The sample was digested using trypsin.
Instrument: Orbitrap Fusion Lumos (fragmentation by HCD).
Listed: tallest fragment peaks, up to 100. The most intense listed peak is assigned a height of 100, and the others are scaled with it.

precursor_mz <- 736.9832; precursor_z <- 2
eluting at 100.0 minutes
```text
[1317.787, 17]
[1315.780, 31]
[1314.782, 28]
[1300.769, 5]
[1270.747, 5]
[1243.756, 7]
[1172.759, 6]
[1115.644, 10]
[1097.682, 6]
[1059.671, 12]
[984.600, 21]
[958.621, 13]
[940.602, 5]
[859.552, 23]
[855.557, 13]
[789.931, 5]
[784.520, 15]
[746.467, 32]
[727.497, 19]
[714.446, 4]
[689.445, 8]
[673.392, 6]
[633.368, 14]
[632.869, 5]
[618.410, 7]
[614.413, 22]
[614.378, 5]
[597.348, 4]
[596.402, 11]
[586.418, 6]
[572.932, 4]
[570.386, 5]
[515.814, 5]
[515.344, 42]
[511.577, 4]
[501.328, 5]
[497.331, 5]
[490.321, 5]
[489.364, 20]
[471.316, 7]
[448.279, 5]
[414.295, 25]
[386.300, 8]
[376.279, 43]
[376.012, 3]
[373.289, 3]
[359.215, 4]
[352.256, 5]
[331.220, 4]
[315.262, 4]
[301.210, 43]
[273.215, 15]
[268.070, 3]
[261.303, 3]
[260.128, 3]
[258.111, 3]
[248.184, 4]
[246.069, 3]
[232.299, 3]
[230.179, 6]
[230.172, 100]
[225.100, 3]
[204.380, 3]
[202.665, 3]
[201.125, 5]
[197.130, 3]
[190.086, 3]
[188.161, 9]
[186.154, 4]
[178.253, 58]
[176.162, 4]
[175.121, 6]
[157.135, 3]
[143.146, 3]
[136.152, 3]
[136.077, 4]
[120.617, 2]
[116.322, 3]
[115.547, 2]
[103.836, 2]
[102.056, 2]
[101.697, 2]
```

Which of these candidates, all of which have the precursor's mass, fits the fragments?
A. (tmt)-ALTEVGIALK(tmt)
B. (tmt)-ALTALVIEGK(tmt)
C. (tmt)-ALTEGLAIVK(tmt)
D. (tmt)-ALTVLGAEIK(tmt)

Which one? D, (tmt)-ALTVLGAEIK(tmt). The counts of b and y ions that match are 10 for A, 8 for B, 8 for C and 18 for D.

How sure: near certain
Explained peaks: 102.056 = imm(E), 201.125 = TV internal, 230.172 = cleaved tag, 258.111 = GAE internal, 273.215 = a1, 301.210 = b1, 376.279 = y1, 386.300 = a2, 414.295 = b2, 489.364 = y2, 497.331 = b3-H2O, 515.344 = b3, 586.418 = a4, 596.402 = b4-H2O, 614.413 = b4, 618.410 = y3, 689.445 = y4, 727.497 = b5, 746.467 = y5, 784.520 = b6, 855.557 = b7, 859.552 = y6, 940.602 = y7-H2O, 958.621 = y7, 984.600 = b8, 1059.671 = y8, 1097.682 = b9, 1172.759 = y9